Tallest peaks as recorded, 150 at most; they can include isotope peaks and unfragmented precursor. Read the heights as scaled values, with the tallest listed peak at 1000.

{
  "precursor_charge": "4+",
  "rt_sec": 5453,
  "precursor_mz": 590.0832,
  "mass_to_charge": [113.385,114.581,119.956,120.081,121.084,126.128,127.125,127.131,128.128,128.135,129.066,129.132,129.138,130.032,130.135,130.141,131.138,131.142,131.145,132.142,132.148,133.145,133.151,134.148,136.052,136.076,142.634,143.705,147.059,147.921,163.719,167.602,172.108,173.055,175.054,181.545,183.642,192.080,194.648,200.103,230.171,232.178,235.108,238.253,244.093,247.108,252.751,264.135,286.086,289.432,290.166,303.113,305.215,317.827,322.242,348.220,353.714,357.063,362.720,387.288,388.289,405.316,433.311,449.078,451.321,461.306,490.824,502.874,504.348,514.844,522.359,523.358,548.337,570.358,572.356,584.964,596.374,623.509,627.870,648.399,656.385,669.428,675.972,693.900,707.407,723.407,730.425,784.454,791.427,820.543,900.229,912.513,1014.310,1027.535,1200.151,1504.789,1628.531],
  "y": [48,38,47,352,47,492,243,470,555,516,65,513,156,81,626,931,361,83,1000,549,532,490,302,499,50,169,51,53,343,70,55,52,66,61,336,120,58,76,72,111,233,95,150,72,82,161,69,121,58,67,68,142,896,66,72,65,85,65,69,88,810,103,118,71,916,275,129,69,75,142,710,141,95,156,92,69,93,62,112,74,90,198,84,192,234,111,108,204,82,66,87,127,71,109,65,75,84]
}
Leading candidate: CAQYK(tmtpro)K(tmtpro)DGADFAK(tmtpro)
Estimated confidence: firm
Formula: C87[13C]21H172N20[15N]6O29S
Calculated mass: 2356.3031 Da
Precursor mass error: +0.3 ppm
Explained intensity: 69%
Cleavages seen: 9 of 12
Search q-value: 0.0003
Neutral mass: 2356.304 Da
Order taken from the database: C1-A2, Y4-K5, G8-A9
Peak annotations:
131.145: reporter
130.141: reporter
451.321: y(1)
305.215: tag ion
522.359: y(2)
130.135: reporter
128.128: reporter
132.142: reporter
132.148: reporter
128.135: reporter
129.132: reporter
134.148: reporter
126.128: reporter
133.145: reporter
127.131: reporter
131.138: reporter
120.081: immonium F
147.059: a(2)
175.054: b(2)
133.151: reporter
127.125: reporter
784.454: y(4)
669.428: y(3)
136.076: immonium Y
129.138: reporter
303.113: b(3)
523.358: y(2) iso1
912.513: y(6)
433.311: y(1)-H2O
723.407: b(7) 2+
1027.535: y(7)
730.425: y(8) 2+
131.142: reporter
244.093: int. DGA
504.348: y(2)-H2O
286.086: b(3)-NH3
121.084: immonium F iso1

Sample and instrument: The biological source of the sample is Mus musculus. Recorded for this sample: strain: Ts65Dn x B6C3F1 offspring; material: cerebral cortex synaptic fraction; extract: Triton-insoluble synaptic fraction. Digested with trypsin. The data come from Orbitrap Fusion.